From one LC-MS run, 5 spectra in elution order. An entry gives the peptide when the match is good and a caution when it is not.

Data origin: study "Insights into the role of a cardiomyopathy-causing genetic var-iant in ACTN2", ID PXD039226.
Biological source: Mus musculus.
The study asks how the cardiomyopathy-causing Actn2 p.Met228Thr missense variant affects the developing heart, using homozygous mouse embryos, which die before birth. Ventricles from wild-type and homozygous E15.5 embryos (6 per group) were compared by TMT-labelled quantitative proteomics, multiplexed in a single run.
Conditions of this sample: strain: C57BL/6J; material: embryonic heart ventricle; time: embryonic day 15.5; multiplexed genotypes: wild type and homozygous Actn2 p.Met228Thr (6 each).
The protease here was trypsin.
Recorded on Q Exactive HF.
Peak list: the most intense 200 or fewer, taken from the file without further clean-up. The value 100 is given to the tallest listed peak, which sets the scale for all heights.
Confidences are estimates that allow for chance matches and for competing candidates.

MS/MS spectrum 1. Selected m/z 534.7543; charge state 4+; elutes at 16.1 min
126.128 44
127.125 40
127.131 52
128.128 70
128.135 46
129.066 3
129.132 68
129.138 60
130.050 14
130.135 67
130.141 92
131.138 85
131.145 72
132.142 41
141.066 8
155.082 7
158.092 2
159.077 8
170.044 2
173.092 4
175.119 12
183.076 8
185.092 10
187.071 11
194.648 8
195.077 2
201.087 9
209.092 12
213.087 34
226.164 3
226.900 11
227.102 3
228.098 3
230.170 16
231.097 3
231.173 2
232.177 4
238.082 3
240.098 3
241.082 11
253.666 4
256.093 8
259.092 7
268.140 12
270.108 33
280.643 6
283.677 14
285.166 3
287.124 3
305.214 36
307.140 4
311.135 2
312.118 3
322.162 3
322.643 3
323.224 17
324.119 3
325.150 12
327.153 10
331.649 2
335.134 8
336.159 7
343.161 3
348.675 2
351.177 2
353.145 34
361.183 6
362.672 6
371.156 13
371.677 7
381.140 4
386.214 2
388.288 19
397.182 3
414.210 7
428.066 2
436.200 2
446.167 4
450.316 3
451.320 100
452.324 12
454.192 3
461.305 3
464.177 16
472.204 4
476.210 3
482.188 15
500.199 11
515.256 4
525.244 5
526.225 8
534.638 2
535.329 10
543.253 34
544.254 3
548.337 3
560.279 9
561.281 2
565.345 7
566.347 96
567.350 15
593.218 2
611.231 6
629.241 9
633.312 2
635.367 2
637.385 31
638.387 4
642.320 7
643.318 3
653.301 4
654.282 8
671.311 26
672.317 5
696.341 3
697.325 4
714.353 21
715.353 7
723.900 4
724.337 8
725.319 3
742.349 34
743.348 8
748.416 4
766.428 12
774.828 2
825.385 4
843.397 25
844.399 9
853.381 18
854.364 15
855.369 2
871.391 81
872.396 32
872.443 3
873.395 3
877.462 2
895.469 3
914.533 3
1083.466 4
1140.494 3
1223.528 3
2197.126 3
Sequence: QREEQAEPDGTEEADK[+304.2071]
How sure: firm
Could also be: none found
Chemical formula: C80[13C]7H139N23[15N]2O37
Matched intensity: 83%
Species: Mus musculus
Stretches of unproven order: Q1-R2, P8-D9
Fragment matches:
y1+: 451.320
y1++: 226.164
y2+: 566.347
y2++: 283.677
y3+: 637.385
y4+: 766.428
y5+: 895.469
y9++: 633.312
b2+: 285.166
b3+: 414.210
b4+: 543.253
b5+: 671.311
b5++: 336.159
b6+: 742.349
b6++: 371.677
b7+: 871.391
b7++: 436.200
b9+: 1083.466
b10+: 1140.494
y2-H2O+: 548.337
y4-H2O+: 748.416
y5-H2O+: 877.462
b2-NH3+: 268.140
b3-NH3+: 397.182
b4-H2O+: 525.244
b4-NH3+: 526.225
b5-H2O+: 653.301
b5-NH3+: 654.282
b5-H2O++: 327.153
b6-H2O+: 724.337
b6-NH3+: 725.319
b6-H2O++: 362.672
b7-H2O+: 853.381
b7-NH3+: 854.364
b8-NH3++: 476.210
b11-H2O+: 1223.528
a3+: 386.214
a4+: 515.256
a5+: 643.318
a6+: 714.353
a7+: 843.397
internal GT-H2O: 141.066
internal GT: 159.077
internal AE-CO: 173.092
internal AE-H2O: 183.076
internal PD-CO: 185.092
internal AD: 187.071
internal AE: 201.087
internal EP-H2O: 209.092
internal PD: 213.087
internal EP: 227.102
internal TE: 231.097
internal EE-H2O: 241.082
internal EE: 259.092
internal PDG: 270.108
internal PDGT: 371.156
internal PDGTE: 500.199
internal PDGTEE: 629.241
intact tag: 305.214
reporter: 126.128
reporter: 127.125
reporter: 127.131
reporter: 128.128
reporter: 128.135
reporter: 129.132
reporter: 129.138
reporter: 130.135
reporter: 130.141
reporter: 131.138
reporter: 131.145
reporter: 132.142
y1+ isotope: 452.324
b4+ isotope: 544.254
y2+ isotope: 567.350
y3+ isotope: 638.387
b5+ isotope: 672.317
a6+ isotope: 715.353
b6+ isotope: 743.348
a7+ isotope: 844.399
b7-NH3+ isotope: 855.369
b7+ isotope: 872.396
b7+ 2nd isotope: 873.395

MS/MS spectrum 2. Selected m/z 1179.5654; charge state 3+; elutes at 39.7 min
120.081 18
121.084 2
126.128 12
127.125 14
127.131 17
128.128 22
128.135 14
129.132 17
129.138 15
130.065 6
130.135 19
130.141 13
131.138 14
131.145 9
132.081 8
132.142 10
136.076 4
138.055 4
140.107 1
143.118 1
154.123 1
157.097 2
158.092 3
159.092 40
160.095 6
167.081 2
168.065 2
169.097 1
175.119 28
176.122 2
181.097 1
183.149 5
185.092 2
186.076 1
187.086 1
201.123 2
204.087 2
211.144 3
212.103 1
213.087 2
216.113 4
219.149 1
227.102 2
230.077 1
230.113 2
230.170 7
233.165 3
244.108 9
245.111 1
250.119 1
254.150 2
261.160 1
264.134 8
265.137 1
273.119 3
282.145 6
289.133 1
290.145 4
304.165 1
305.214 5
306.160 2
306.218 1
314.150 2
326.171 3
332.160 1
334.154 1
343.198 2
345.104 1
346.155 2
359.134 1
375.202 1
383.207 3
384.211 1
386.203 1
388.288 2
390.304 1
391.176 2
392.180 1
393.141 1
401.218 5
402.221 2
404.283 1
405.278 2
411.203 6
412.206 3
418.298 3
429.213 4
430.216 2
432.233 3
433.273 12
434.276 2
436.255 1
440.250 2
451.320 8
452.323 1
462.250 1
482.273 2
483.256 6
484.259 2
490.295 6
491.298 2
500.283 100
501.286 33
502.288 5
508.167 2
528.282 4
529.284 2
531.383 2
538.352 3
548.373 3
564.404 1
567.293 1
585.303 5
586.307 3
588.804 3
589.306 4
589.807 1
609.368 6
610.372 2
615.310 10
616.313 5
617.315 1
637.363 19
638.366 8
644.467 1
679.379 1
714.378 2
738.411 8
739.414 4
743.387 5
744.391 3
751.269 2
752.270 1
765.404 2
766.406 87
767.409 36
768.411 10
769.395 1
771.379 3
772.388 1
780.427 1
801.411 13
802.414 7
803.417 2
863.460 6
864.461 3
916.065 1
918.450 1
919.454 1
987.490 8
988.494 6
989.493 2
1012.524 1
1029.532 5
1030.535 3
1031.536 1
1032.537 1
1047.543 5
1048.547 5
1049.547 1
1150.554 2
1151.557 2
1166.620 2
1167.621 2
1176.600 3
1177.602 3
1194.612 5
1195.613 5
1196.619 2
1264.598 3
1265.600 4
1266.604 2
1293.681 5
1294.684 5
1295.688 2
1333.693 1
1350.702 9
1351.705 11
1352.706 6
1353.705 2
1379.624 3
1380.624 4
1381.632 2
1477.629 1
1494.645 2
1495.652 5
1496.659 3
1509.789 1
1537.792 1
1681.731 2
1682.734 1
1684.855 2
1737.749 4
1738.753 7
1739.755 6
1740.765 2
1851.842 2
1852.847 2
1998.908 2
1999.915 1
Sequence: [+304.2071]-QGFEPPSFVGWFLGWDDNYWSVDPLDR with an M+3 precursor
How sure: firm
Could also be: none found
Chemical formula: C162[13C]7H226N36[15N]2O46
Matched intensity: 86%
Stretches of unproven order: P6-S7, W11-L13, G14-W15, P24-L25
Fragment matches:
y1+: 175.119
y2+: 290.145
y4+: 500.283
y5+: 615.310
y6+: 714.378
y7+: 801.411
y8+: 987.490
y9+: 1150.554
y10+: 1264.598
y11+: 1379.624
y12+: 1494.645
y14+: 1737.749
b1+: 433.273
b2+: 490.295
b3+: 637.363
b4+: 766.406
b5+: 863.460
b7+: 1047.543
b8+: 1194.612
b9+: 1293.681
b10+: 1350.702
y1-NH3+: 158.092
y2-NH3+: 273.119
y3-NH3+: 386.203
y4-H2O+: 482.273
y4-NH3+: 483.256
y12-NH3+: 1477.629
b7-H2O+: 1029.532
b8-H2O+: 1176.600
a1+: 405.278
a3+: 609.368
a4+: 738.411
a8+: 1166.620
internal VG: 157.097
internal PS-H2O: 167.081
internal PL-CO: 183.149
internal PS: 185.092
internal PL: 211.144
internal DP: 213.087
internal GW-CO: 216.113
internal EP: 227.102
internal DN: 230.077
internal FL-CO: 233.165
internal GW: 244.108
internal FL: 261.160
internal PPS-H2O: 264.134
internal PPS: 282.145
internal FVG: 304.165
internal WF-CO: 306.160
internal PSF-H2O: 314.150
internal DPL: 326.171
internal PSF: 332.160
internal WF: 334.154
internal DDN: 345.104
internal GWD: 359.134
internal GWF: 391.176
internal DNY: 393.141
internal PPSF: 429.213
internal DDNY: 508.167
internal PPSFV: 528.282
internal PPSFVG: 585.303
imm F: 120.081
imm Y: 136.076
imm W: 159.092
intact tag: 305.214
reporter: 126.128
reporter: 127.125
reporter: 127.131
reporter: 128.128
reporter: 128.135
reporter: 129.132
reporter: 129.138
reporter: 130.135
reporter: 130.141
reporter: 131.138
reporter: 131.145
reporter: 132.142
imm F isotope: 121.084
imm W isotope: 160.095
y1+ isotope: 176.122
internal GW isotope: 245.111
internal PPS-H2O isotope: 265.137
intact tag isotope: 306.218
internal GWF isotope: 392.180
internal PPSF isotope: 430.216
b1+ isotope: 434.276
y4-NH3+ isotope: 484.259
b2+ isotope: 491.298
y4+ isotope: 501.286
y4+ 2nd isotope: 502.288
internal PPSFV isotope: 529.284
internal PPSFVG isotope: 586.307
a3+ isotope: 610.372
y5+ isotope: 616.313
y5+ 2nd isotope: 617.315
b3+ isotope: 638.366
a4+ isotope: 739.414
b4+ isotope: 767.409
b4+ 2nd isotope: 768.411
y7+ isotope: 802.414
y7+ 2nd isotope: 803.417
b5+ isotope: 864.461
y8+ isotope: 988.494
y8+ 2nd isotope: 989.493
b7-H2O+ isotope: 1030.535
b7-H2O+ 2nd isotope: 1031.536
b7-H2O+ 3rd isotope: 1032.537
b7+ isotope: 1048.547
b7+ 2nd isotope: 1049.547
y9+ isotope: 1151.557
a8+ isotope: 1167.621
b8-H2O+ isotope: 1177.602
b8+ isotope: 1195.613
b8+ 2nd isotope: 1196.619
y10+ isotope: 1265.600
y10+ 2nd isotope: 1266.604
b9+ isotope: 1294.684
b9+ 2nd isotope: 1295.688
b10+ isotope: 1351.705
b10+ 2nd isotope: 1352.706
b10+ 3rd isotope: 1353.705
y11+ isotope: 1380.624
y11+ 2nd isotope: 1381.632
y12+ isotope: 1495.652
y12+ 2nd isotope: 1496.659
y14+ isotope: 1738.753
y14+ 2nd isotope: 1739.755
y14+ 3rd isotope: 1740.765

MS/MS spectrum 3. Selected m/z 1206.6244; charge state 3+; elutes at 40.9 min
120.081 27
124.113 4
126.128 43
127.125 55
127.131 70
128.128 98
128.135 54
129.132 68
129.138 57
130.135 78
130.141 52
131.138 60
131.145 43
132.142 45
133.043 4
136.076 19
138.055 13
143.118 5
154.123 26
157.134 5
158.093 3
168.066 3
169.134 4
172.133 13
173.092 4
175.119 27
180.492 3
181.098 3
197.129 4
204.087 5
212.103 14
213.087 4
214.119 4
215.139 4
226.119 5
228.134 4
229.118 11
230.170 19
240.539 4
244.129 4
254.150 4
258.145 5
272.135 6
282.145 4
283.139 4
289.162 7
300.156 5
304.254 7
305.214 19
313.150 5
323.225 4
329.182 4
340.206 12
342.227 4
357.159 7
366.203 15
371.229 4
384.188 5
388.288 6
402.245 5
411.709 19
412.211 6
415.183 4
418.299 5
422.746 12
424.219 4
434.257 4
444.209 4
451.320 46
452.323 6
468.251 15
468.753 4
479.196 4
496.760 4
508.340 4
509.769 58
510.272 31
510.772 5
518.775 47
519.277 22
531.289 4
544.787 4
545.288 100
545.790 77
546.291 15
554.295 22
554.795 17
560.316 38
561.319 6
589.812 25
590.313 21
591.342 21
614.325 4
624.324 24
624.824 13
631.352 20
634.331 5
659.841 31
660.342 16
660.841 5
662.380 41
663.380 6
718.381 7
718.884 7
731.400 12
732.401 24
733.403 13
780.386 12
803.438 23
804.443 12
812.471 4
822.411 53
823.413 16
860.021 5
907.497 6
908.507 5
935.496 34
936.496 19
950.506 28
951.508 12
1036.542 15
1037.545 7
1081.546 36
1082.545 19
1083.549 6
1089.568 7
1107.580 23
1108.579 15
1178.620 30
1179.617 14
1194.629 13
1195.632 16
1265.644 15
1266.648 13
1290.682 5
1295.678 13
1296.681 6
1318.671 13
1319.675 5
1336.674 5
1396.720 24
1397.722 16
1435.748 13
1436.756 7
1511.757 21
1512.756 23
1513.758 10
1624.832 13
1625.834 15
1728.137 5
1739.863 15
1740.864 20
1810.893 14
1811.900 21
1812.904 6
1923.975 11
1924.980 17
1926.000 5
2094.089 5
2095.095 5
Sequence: [+304.2071]-GTQAC[+57.0215]ITAASAVSGIIADLDTTIMFATAGTLNR with an M+2 precursor
How sure: firm
Could also be: none found
Chemical formula: C148[13C]7H260N40[15N]2O52S2
Matched intensity: 65%
Species: Mus musculus
Stretches of unproven order: G1-Q3, G14-I15, G29-T30
Fragment matches:
y1+: 175.119
y2+: 289.162
y3+: 402.245
y5+: 560.316
y6+: 631.352
y7+: 732.401
y8+: 803.438
y9+: 950.506
y10+: 1081.546
y11+: 1194.629
y12+: 1295.678
y13+: 1396.720
y14+: 1511.757
y15+: 1624.832
y16+: 1739.863
y17+: 1810.893
y18+: 1923.975
y20+: 2094.089
y26++: 1290.682
b3+: 591.342
b4+: 662.380
b5+: 822.411
b6+: 935.496
b7+: 1036.542
b8+: 1107.580
b9+: 1178.620
b10+: 1265.644
b11+: 1336.674
b12+: 1435.748
y1-NH3+: 158.093
y2-NH3+: 272.135
y6-NH3+: 614.325
b8-H2O+: 1089.568
b11-H2O+: 1318.671
a6+: 907.497
internal TA: 173.092
internal IT-H2O: 197.129
internal IT: 215.139
internal TAA-H2O: 226.119
internal LN: 228.134
internal DL: 229.118
internal TAA: 244.129
internal SAV: 258.145
internal IAD: 300.156
internal TLN: 329.182
internal SGII: 371.229
internal ADLD: 415.183
imm F: 120.081
imm C(cam): 133.043
intact tag: 305.214
reporter: 126.128
reporter: 127.125
reporter: 127.131
reporter: 128.128
reporter: 128.135
reporter: 129.132
reporter: 129.138
reporter: 130.135
reporter: 130.141
reporter: 131.138
reporter: 131.145
reporter: 132.142
y5+ isotope: 561.319
b4+ isotope: 663.380
y7+ isotope: 733.403
y8+ isotope: 804.443
b5+ isotope: 823.413
a6+ isotope: 908.507
b6+ isotope: 936.496
y9+ isotope: 951.508
b7+ isotope: 1037.545
y10+ isotope: 1082.545
y10+ 2nd isotope: 1083.549
b8+ isotope: 1108.579
b9+ isotope: 1179.617
y11+ isotope: 1195.632
b10+ isotope: 1266.648
y12+ isotope: 1296.681
b11-H2O+ isotope: 1319.675
y13+ isotope: 1397.722
b12+ isotope: 1436.756
y14+ isotope: 1512.756
y14+ 2nd isotope: 1513.758
y15+ isotope: 1625.834
y16+ isotope: 1740.864
y17+ isotope: 1811.900
y17+ 2nd isotope: 1812.904
y18+ isotope: 1924.980
y20+ isotope: 2095.095

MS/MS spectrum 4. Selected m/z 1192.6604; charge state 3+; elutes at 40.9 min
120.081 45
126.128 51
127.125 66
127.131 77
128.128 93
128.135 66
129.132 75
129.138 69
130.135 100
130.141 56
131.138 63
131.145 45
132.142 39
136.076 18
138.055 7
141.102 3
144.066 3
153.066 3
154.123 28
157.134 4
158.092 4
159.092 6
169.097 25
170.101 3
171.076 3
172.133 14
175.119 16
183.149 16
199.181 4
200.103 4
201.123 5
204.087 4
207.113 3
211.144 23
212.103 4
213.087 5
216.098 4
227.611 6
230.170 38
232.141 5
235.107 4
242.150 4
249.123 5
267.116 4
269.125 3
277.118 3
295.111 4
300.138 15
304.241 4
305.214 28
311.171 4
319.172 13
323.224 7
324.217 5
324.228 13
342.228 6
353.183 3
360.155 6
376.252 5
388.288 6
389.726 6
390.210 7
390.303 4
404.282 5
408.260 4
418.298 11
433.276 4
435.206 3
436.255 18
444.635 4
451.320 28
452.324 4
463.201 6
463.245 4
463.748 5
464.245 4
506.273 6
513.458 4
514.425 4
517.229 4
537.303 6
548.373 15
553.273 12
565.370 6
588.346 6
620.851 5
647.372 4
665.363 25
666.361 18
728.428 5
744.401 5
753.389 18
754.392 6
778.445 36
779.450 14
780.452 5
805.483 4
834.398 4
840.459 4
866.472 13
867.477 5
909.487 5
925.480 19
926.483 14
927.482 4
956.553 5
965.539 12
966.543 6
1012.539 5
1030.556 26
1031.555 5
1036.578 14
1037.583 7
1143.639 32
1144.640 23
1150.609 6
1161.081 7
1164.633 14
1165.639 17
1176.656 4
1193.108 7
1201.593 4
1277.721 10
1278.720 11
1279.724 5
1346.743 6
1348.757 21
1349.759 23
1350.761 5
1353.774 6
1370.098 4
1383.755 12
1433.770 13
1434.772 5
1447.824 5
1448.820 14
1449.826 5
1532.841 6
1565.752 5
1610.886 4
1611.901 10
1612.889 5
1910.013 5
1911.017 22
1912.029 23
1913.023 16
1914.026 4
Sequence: [+304.2071]-LFYTSNIPIILQSALVSN[+0.9840]LYVISQM[+15.9949]LSAR
How sure: tentative
Could also be: [+304.2071]-LFYTSNIPIILQ[+0.9840]SALVSNLYVISQM[+15.9949]LSAR - speculative; [+304.2071]-LFYTSNIPIILQSALVSNLYVISQ[+0.9840]M[+15.9949]LSAR - speculative
Fragment matches (top candidate):
y1+: 175.119
b1+: 418.298
b2+: 565.370
b3+: 728.428
b6+: 1030.556
b7+: 1143.639
b9+: 1353.774
y1-NH3+: 158.092
y7-CH4SO+: 744.401
y9-CH4SO+: 956.553
b6-H2O+: 1012.539
a1+: 390.303
imm F: 120.081
imm Y: 136.076
intact tag: 305.214
reporter: 126.128
reporter: 127.125
reporter: 127.131
reporter: 128.128
reporter: 128.135
reporter: 129.132
reporter: 129.138
reporter: 130.135
reporter: 130.141
reporter: 131.138
reporter: 131.145
reporter: 132.142
b6+ isotope: 1031.555
b7+ isotope: 1144.640

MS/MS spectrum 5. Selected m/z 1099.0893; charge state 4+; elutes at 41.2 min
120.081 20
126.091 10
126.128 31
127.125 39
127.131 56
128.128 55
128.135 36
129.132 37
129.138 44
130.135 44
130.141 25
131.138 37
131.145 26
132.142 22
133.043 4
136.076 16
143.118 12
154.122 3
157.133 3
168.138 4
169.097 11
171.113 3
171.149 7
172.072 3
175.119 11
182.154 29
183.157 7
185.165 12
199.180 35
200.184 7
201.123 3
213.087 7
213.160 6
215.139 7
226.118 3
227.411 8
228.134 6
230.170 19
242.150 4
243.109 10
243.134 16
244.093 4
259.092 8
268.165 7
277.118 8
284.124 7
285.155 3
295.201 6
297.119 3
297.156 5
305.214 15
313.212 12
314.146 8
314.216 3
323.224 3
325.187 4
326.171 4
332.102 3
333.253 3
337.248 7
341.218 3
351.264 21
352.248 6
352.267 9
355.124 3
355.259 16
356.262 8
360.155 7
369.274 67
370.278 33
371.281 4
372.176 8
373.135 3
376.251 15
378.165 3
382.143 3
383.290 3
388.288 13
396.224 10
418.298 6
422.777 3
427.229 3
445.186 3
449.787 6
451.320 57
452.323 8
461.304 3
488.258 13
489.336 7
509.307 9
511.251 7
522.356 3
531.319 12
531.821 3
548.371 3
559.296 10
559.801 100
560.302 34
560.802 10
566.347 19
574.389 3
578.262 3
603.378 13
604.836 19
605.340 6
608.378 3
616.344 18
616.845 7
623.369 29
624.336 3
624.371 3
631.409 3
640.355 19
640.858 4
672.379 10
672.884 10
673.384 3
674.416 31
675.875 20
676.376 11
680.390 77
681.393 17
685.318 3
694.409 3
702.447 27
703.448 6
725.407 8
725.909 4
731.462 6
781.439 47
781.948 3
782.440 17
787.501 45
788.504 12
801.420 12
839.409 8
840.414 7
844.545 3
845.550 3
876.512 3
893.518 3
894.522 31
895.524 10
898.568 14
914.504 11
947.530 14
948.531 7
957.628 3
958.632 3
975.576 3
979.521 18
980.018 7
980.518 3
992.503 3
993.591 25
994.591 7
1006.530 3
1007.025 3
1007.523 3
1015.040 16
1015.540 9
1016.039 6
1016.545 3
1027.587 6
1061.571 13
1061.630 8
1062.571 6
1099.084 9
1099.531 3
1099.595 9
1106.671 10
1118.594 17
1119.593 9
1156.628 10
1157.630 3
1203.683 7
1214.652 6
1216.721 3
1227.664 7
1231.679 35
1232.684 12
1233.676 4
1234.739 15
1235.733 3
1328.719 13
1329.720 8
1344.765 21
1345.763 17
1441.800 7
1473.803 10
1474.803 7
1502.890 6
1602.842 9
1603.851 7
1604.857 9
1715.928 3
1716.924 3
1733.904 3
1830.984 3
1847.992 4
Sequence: [+304.2071]-ALNALC[+57.0215]NGLIEELNQALETFEQDPAVGAIVLTGGDK[+304.2071] with an M+1 precursor
How sure: firm
Could also be: none found
Chemical formula: C180[13C]14H317N45[15N]4O63S
Matched intensity: 53%
Stretches of unproven order: N14-V26, G27-A28
Fragment matches:
y1+: 451.320
y2+: 566.347
y3+: 623.369
y4+: 680.390
y5+: 781.439
y6+: 894.522
y7+: 993.591
y8+: 1106.671
y10+: 1234.739
b1+: 376.251
b2+: 489.336
b3+: 603.378
b4+: 674.416
b5+: 787.501
b6+: 947.530
b7+: 1061.571
b8+: 1118.594
b9+: 1231.679
b10+: 1344.765
b11+: 1473.803
b12+: 1602.842
b13+: 1715.928
y6-H2O+: 876.512
y7-H2O+: 975.576
y10-H2O+: 1216.721
y12-NH3++: 694.409
b9-NH3+: 1214.652
a9+: 1203.683
internal AVG: 228.134
internal GAI: 242.150
internal PAV: 268.165
internal DPA: 284.124
internal NGL: 285.155
internal NQA: 314.146
internal PAVG: 325.187
internal C[+57.0215]NG: 332.102
internal VGAI: 341.218
internal EQD-H2O: 355.124
internal ETF-H2O: 360.155
internal IEE: 372.176
internal EQD: 373.135
internal ETF: 378.165
internal PAVGA: 396.224
internal LNQA: 427.229
internal LC[+57.0215]NG: 445.186
internal PAVGAI: 509.307
imm F: 120.081
imm C(cam): 133.043
intact tag: 305.214
reporter: 126.128
reporter: 127.125
reporter: 127.131
reporter: 128.128
reporter: 128.135
reporter: 129.132
reporter: 129.138
reporter: 130.135
reporter: 130.141
reporter: 131.138
reporter: 131.145
reporter: 132.142
y1+ isotope: 452.323
y3+ isotope: 624.371
y4+ isotope: 681.393
y5+ isotope: 782.440
b5+ isotope: 788.504
y6+ isotope: 895.524
b6+ isotope: 948.531
y7+ isotope: 994.591
b7+ isotope: 1062.571
b8+ isotope: 1119.593
b9+ isotope: 1232.684
y10+ isotope: 1235.733
b10+ isotope: 1345.763
b11+ isotope: 1474.803
b12+ isotope: 1603.851
b12+ 2nd isotope: 1604.857
b13+ isotope: 1716.924